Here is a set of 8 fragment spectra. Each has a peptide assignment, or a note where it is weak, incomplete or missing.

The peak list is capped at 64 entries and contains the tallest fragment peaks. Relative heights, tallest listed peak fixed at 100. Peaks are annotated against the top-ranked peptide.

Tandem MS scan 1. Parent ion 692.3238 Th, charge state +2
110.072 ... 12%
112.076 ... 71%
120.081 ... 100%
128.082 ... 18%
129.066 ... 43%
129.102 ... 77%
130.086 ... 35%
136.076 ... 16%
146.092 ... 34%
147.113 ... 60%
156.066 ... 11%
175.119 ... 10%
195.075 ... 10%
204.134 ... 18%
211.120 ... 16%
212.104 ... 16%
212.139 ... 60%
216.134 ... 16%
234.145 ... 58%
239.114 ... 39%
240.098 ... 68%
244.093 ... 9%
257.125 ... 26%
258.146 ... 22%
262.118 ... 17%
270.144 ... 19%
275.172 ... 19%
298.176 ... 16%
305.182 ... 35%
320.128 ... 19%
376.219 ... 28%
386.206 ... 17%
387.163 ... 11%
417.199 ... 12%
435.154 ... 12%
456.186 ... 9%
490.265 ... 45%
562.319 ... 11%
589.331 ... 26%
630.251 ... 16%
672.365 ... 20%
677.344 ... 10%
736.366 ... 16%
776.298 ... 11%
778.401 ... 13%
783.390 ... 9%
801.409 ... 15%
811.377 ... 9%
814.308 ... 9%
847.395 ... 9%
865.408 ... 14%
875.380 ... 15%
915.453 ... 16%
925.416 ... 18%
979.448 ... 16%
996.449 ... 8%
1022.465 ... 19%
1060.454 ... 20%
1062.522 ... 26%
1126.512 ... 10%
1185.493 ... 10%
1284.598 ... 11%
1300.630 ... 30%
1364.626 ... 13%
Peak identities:
147.11 y1 +K
234.15 y2 +S
305.18 y3 +A
376.22 y4 +A
490.27 y5 +N
589.33 y6 +V
736.37 y7 +M[+15.9949]
865.41 y8 +E
979.45 y9 +N
1126.51 y10 +F
257.13 b2 +QQ
129.10 y1-H2O
130.09 y1-NH3
216.13 y2-H2O
672.37 y7-CH4SO
801.41 y8-CH4SO
847.40 y8-H2O
915.45 y9-CH4SO
1062.52 y10-CH4SO
239.11 b2-H2O
240.10 b2-NH3
387.16 b3-NH3
630.25 b5-NH3
776.30 b6-H2O
1060.45 b9-H2O
244.09 internal NE
262.12 internal FN
120.08 Imm-F
Candidate peptides: {"QQFNEM[+15.9949]VNAASK at M+1": 0.99}
Molecular formula: C57H91N17O21S
Protein's organism: Spodoptera frugiperda
Stretches of unproven order: none

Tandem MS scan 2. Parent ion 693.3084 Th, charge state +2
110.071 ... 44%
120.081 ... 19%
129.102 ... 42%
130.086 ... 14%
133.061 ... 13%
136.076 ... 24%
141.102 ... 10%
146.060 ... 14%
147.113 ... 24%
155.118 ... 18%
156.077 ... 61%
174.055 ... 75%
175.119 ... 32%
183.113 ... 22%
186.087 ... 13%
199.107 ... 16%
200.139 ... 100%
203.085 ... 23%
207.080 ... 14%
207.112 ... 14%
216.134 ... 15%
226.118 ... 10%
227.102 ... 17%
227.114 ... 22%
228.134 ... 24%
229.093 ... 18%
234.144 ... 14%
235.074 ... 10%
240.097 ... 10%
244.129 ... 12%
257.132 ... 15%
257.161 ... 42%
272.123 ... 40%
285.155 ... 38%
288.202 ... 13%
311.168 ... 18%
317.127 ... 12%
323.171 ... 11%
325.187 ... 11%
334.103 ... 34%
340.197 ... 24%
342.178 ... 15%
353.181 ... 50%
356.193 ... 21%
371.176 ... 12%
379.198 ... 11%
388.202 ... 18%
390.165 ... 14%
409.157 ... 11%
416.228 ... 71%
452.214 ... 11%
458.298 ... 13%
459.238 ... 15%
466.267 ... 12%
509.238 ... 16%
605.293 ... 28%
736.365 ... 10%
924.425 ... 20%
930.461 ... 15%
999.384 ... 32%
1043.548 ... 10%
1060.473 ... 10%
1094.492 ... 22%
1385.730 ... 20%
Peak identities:
147.11 y1 +K
234.14 y2 +S
452.21 y4 +SM
509.24 y5 +G
736.37 y7 +NL
924.43 y9 +GM
228.13 b2 +NI
129.10 y1-H2O
130.09 y1-NH3
216.13 y2-H2O
605.29 y6-NH3
1094.49 y11-CH4SO
200.14 a2
Candidate peptides: {"NISM[+15.9949]GMNLGSMSK": 0.90}
Molecular formula: C54H96N16O20S3
Stretches of unproven order: N1-I2, S3-M4, G5-M6, N7-L8, S10-M11

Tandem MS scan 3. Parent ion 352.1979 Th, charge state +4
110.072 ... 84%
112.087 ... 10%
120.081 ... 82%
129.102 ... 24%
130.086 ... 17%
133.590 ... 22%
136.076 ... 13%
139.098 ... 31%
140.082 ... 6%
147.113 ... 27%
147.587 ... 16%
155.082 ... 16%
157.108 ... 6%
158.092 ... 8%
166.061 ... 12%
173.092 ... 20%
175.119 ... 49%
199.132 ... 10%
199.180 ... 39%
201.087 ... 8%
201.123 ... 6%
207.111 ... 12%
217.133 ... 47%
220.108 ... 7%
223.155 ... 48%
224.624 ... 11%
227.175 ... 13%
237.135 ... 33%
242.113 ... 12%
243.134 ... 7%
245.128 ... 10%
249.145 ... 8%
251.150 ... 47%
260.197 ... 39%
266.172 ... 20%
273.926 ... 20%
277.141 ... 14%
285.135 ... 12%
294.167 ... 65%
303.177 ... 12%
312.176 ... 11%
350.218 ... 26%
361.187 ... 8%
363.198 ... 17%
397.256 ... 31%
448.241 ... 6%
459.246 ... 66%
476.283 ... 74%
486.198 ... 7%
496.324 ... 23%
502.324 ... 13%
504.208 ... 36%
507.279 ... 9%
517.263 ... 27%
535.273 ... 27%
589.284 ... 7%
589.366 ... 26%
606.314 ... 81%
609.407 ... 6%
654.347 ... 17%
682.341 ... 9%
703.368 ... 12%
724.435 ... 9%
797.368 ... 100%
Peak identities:
147.11 y1 +K
260.20 y2 +I
397.26 y3 +H
199.13 y3++
496.32 y4 +V
609.41 y5 +I
724.44 y6 +D
294.17 b2 +RH
147.59 b2++
448.24 b4 +PG
224.62 b4++
535.27 b5 +S
682.34 b6 +F
797.37 b7 +D
129.10 y1-H2O
130.09 y1-NH3
277.14 b2-NH3
517.26 b5-H2O
266.17 a2
507.28 a5
654.35 a6
242.11 internal PGS
350.22 internal IVH
504.21 internal PGSFD
110.07 Imm-H
112.09 Imm-R-NH3
120.08 Imm-F
Candidate peptides: {"RHPGSFDIVHIK": 0.99}
Molecular formula: C64H100N20O16
Peptide ends: one end was not made by the enzyme
Stretches of unproven order: R1-H2, P3-G4

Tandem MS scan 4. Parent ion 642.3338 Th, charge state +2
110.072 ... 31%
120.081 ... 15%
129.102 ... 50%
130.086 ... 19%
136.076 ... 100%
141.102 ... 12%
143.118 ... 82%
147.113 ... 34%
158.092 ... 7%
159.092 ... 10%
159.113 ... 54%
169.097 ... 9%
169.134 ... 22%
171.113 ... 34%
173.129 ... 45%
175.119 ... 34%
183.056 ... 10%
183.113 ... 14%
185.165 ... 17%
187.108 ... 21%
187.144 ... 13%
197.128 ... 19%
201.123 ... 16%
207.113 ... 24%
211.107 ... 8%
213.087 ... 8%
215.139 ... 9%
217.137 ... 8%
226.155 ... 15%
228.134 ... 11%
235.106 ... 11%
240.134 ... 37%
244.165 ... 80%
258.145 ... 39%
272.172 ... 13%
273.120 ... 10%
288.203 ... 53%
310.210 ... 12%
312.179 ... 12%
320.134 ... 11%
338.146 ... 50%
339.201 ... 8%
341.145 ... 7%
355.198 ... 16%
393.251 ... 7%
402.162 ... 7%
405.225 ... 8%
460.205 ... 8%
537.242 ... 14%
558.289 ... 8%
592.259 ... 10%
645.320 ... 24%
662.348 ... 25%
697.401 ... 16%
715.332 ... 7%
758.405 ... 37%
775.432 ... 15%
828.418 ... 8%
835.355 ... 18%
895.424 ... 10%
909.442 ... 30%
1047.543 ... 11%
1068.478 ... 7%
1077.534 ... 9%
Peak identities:
175.12 y1 +R
288.20 y2 +L
662.35 y6
775.43 y7 +I
1047.54 y10 +NGT
235.11 b2 +YA
158.09 y1-NH3
558.29 y5-NH3
645.32 y6-NH3
758.41 y7-NH3
207.11 a2
273.12 internal NGT
136.08 Imm-Y
Candidate peptides: {"YANGTISTADLR at M+2": 0.55}

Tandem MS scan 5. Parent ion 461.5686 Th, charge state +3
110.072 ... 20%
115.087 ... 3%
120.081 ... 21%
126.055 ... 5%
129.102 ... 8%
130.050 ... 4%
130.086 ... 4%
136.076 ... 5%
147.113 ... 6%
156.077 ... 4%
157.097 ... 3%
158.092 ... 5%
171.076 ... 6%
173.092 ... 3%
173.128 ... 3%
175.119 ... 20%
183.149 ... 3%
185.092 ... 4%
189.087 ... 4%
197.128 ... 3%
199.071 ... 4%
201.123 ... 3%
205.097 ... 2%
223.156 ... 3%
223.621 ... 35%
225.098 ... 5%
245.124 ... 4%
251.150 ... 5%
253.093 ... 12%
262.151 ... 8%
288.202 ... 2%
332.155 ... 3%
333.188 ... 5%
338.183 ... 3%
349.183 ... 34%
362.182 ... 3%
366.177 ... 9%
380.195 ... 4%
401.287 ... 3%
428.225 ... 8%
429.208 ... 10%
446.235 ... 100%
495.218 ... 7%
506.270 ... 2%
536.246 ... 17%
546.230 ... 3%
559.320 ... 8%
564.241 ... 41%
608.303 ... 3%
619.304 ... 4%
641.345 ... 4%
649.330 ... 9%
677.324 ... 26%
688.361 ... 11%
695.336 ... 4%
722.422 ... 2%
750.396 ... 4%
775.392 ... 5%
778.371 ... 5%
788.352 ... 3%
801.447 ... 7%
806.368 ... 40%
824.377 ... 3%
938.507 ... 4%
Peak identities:
175.12 y1 +R
262.15 y2 +S
349.18 y3 +S
446.24 y4 +P
223.62 y4++
559.32 y5 +I
688.36 y6 +E
801.45 y7 +L
938.51 y8 +H
695.34 b6
824.38 b7 +E
158.09 y1-NH3
245.12 y2-NH3
332.16 y3-NH3
428.23 y4-H2O
429.21 y4-NH3
199.07 b2-H2O
564.24 b5-H2O
677.32 b6-H2O
806.37 b7-H2O
189.09 a2
157.10 internal PS-CO
173.13 internal SI-CO
185.09 internal PS
201.12 internal SI
223.16 internal HL-CO
225.10 internal DH-CO
251.15 internal HL
253.09 internal DH
362.18 internal HLE-H2O
366.18 internal IDH
380.20 internal HLE
495.22 internal DHLE
110.07 Imm-H
Candidate peptides: {"ESIDHLEIPSSR": 0.99}
Molecular formula: C58H95N17O22
Stretches of unproven order: E1-D4

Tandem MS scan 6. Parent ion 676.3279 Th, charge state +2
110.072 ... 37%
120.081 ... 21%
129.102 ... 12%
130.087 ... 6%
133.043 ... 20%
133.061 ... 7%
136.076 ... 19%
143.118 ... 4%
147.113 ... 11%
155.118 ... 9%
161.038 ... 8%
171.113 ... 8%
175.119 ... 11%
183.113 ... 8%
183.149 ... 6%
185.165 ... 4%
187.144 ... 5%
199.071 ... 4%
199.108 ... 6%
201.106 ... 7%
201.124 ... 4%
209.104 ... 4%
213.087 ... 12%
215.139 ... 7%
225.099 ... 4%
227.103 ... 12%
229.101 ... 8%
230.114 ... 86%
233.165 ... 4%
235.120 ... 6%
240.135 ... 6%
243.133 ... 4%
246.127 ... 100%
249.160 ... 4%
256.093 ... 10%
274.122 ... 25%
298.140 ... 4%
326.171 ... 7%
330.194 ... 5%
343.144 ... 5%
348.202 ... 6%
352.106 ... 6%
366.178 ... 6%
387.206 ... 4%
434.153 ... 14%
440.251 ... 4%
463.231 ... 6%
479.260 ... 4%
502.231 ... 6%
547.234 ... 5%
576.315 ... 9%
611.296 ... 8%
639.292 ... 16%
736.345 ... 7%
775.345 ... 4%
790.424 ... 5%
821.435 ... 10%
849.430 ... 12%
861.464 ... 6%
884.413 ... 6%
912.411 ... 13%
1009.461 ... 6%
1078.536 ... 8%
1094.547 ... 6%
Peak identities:
133.06 y1 +N
230.11 y2 +P
440.25 y4 +PI
1078.54 y9
274.12 b2 +C[+57.0215]I
434.15 b3 +C[+57.0215]
547.23 b4 +L
775.35 b6 +LD
912.41 b7 +H
1009.46 b8 +P
213.09 y2-NH3
326.17 y3-NH3
133.04 a1
246.13 a2
884.41 a7
235.12 internal HP
348.20 internal HPI
366.18 internal LDH
387.21 internal IC[+57.0215]L
463.23 internal LDHP
479.26 internal LLDH
502.23 internal C[+57.0215]LLD
110.07 Imm-H
Candidate peptides: {"C[+57.0215]IC[+57.0215]LLDHPIPN": 0.99}
Molecular formula: C58H94N16O17S2
Peptide ends: one end was not made by the enzyme
Stretches of unproven order: C1-I2, L5-D6

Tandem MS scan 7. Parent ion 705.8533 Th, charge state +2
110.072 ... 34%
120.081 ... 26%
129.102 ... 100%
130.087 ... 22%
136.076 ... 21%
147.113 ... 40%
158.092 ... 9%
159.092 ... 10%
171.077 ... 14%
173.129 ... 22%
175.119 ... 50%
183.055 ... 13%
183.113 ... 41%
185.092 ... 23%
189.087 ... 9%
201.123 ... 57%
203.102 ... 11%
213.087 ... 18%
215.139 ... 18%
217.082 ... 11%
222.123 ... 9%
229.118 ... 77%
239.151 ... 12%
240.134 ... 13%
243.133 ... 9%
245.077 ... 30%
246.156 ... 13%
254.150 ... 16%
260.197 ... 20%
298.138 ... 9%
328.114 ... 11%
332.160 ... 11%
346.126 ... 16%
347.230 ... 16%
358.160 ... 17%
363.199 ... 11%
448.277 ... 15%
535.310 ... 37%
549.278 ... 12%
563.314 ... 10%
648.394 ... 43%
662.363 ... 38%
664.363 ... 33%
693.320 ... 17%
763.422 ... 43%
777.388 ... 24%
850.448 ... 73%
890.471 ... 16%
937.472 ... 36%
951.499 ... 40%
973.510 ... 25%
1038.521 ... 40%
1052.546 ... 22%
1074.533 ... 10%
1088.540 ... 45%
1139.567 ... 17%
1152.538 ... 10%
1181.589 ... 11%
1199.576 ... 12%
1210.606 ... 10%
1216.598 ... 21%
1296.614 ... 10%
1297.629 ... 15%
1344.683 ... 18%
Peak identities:
175.12 y1 +R
363.20 y3 +ST
549.28 y4 +W
662.36 y5 +L
777.39 y6 +D
890.47 y7 +I
1152.54 y9 +DM[+15.9949]
158.09 y1-NH3
973.51 y8-CH4SO
1088.54 y9-CH4SO
1216.60 y10-CH4SO
239.15 b2-H2O
240.13 b2-NH3
159.09 Imm-W
Candidate peptides: {"KQDM[+15.9949]IDLWSTR at M+2": 0.90}
Molecular formula: C60H97N17O20S
Protein's organism: Spodoptera frugiperda
Stretches of unproven order: K1-Q2, D3-M4, S9-T10

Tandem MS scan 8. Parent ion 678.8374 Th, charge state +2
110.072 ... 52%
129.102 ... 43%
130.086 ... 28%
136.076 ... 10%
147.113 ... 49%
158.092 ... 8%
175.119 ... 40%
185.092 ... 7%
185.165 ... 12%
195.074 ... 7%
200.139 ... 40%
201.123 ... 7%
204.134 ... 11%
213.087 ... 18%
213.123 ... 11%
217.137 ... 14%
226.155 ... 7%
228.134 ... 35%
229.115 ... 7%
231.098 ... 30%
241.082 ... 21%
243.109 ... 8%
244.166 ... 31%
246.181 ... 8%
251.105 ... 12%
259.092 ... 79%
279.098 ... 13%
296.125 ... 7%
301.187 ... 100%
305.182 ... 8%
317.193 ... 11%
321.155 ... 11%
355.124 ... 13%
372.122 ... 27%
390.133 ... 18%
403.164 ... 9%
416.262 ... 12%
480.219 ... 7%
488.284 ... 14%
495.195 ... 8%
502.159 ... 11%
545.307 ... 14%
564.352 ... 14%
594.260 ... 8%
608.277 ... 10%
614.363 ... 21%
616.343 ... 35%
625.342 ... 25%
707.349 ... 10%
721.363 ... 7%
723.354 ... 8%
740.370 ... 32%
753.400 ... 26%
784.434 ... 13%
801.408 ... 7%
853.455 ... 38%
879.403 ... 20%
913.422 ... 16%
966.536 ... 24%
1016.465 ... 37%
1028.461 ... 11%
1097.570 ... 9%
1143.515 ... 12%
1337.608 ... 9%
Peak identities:
147.11 y1 +K
246.18 y2 +V
488.28 y4 +NQ
625.34 y5 +H
740.37 y6 +D
853.46 y7 +L
966.54 y8 +L
1097.57 y9 +M
259.09 b2 +EE
390.13 b3 +M
129.10 y1-H2O
130.09 y1-NH3
241.08 b2-H2O
372.12 b3-H2O
231.10 a2
480.22 internal LDHN
495.20 internal DHNQ
110.07 Imm-H
Candidate peptides: {"EEMLLDHNQVK at M+1": 0.99}
Molecular formula: C57H94N16O20S
Stretches of unproven order: N8-Q9

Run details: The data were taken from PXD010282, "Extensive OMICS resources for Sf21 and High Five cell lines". Organisms in this study: Spodoptera frugiperda and Trichoplusia ni. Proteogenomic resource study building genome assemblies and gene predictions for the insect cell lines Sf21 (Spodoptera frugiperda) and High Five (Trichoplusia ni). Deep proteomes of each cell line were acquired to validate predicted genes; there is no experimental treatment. Protein cleavage by trypsin. The software merged each recognised isotope cluster into one peak at charge 1.